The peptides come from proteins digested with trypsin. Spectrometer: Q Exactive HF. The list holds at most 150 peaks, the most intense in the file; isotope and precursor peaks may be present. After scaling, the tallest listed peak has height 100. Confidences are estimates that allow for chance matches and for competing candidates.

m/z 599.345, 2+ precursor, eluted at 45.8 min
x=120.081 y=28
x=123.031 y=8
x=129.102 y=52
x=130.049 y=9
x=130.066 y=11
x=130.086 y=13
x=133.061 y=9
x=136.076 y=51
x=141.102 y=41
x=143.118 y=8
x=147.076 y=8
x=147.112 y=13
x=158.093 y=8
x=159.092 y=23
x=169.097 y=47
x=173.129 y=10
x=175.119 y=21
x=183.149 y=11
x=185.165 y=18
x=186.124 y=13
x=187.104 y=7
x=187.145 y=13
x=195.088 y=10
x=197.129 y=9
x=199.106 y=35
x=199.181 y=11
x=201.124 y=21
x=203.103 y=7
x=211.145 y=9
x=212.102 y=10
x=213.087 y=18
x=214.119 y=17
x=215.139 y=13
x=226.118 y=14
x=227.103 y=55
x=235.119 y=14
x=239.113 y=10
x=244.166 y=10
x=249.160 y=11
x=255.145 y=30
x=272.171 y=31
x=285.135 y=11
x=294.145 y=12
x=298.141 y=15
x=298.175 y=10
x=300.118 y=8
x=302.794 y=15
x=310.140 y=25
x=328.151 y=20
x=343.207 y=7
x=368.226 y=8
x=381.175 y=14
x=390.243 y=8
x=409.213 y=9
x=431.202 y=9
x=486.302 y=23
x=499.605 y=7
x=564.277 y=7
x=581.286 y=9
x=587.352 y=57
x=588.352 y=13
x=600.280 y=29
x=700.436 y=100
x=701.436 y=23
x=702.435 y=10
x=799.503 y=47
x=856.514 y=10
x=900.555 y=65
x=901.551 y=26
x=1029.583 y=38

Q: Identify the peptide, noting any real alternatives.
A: APETVLTTLPR
Confidence: almost certain, 99%

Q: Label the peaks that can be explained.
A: y1 +R = 175.119 | y2 +P = 272.171 | y4 +TL = 486.302 | y5 +T = 587.352 | y6 +L = 700.436 | y7 +V = 799.503 | y8 +T = 900.555 | y9 +E = 1029.583 | b2 +AP = 169.097 | b3 +E = 298.141 | y1-NH3 = 158.093 | y2-NH3 = 255.145 | y3-NH3 = 368.226 | b4-H2O = 381.175 | a2 = 141.102 | int. TV-CO = 173.129 | int. LP-CO = 183.149 | int. LT-CO = 187.145 | int. LT-H2O = 197.129 | int. PE-CO = 199.106 | int. TV = 201.124 | int. TT = 203.103 | int. LP = 211.145 | int. LT = 215.139 | int. PE = 227.103 | int. PET-H2O = 310.140 | int. PET = 328.151 | y5 isotope = 588.352 | y6 isotope = 701.436 | y6 2nd isotope = 702.435 | y8 isotope = 901.551